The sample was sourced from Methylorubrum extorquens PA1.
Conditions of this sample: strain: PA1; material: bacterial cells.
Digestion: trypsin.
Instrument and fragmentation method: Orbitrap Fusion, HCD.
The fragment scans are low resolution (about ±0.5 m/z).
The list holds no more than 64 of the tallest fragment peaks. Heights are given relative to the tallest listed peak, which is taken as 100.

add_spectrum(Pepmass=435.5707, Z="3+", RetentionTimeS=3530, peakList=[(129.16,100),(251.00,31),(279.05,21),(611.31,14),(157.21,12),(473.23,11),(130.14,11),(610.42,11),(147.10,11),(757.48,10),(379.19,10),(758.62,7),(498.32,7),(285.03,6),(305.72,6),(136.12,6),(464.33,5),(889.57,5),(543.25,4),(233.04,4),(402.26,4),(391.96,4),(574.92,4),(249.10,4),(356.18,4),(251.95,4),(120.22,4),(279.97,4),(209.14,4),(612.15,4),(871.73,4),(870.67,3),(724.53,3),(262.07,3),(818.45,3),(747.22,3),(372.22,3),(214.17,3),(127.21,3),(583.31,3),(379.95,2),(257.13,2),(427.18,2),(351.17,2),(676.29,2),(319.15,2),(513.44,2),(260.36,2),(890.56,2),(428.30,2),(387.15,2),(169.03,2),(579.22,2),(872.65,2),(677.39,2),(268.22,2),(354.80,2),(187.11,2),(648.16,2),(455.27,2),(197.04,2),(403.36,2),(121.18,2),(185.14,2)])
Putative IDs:
1. GVDYIFHAAALK 99%
Mods: none
Elemental formula: C62H93N15O16
Mass error: -1.7 ppm
Matched intensity: 48%
Backbone bonds with an ion: 8 of 11
Protein match: UDP-glucose 4-epimerase (capD, A0A2N9ALR5)
Observed mass: 1303.690 Da
Order not fixed by the main ion series: G1-V2, D3-Y4
Interpreted peaks: imm(F) = 120.22; a2 or y1-H2O = 129.16; imm(Y) = 136.12; y1 = 147.10; b2 = 157.21; y2 = 260.36; y6++ = 305.72; y7++ = 379.19; y4 = 402.26; y4 isotope = 403.36; y5 = 473.23; y10++ = 574.92; y6 = 610.42; y7 = 757.48; y8 = 870.67